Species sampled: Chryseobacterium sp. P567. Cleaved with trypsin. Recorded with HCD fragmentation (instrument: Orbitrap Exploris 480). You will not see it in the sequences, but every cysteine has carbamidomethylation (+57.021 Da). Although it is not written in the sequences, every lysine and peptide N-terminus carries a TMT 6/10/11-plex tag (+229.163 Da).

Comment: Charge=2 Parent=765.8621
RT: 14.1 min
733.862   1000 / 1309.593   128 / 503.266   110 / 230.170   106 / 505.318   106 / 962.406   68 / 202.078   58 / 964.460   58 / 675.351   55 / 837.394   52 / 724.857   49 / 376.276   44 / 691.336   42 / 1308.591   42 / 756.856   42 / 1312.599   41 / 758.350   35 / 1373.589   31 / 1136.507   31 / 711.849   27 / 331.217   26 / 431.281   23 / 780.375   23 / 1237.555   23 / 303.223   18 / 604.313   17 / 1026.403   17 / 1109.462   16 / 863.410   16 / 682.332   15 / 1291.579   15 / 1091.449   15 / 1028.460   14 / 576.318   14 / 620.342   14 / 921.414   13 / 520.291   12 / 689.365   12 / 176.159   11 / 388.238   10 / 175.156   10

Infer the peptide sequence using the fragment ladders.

The precursor sits at m/z 765.8621 with charge 2+, so the neutral mass is 1529.710 Da.

With water plus a proton (19.018) as the starting point, the y ladder from the C-terminus reads:
y1 376.276: +357.258 = K(+229.16)
y2 505.318: +129.042 = E
y3 620.342: +115.024 = D
y4 780.375: +160.033 = C(+57.02)
y6 1028.460: +248.085 = maybe M(+15.99) + T; order not shown
Delta (MH+ - last y): 502.26 = maybe S + W, after taking off the terminal +229.16; order not shown

b-ion ladder, read starting at the N-terminus, from a single proton (1.007):
b1 331.217: +330.210 = T with the terminal +229.16
b2 388.238: +57.021 = G
b3 503.266: +115.028 = D
b4 604.313: +101.047 = T
b ion 1026.403: +422.090 = an unassigned stretch
Spacing between the final b ion and MH+ minus water: 486.30 = maybe E + K(+229.16); order not shown

Given the precursor mass, the b ion at 604.313 and the y ion at 780.375 break bonds that are 147.04 apart: M(+15.99)

Peptide match TGDTM(ox)CDEK; calc. mass 1529.711 Da.

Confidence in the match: 0.99
Annotated peaks:
| m/z | ion |
|---|---|
| 376.28 | y1 |
| 505.32 | y2 |
| 620.34 | y3 |
| 780.38 | y4 |
| 1028.46 | y6 |
| 331.22 | b1 |
| 388.24 | b2 |
| 503.27 | b3 |
| 604.31 | b4 |
| 1026.40 | b7 |
| 863.41 | y5-CH4SO |
| 964.46 | y6-CH4SO |
| 1136.51 | y8-CH4SO |
| 962.41 | b7-CH4SO |
| 1091.45 | b8-CH4SO |
| 303.22 | a1 |
| 576.32 | a4 |
| 733.86 | parent-CH4SO²⁺ |
| 756.86 | parent-H2O²⁺ |
| 230.17 | intact tag |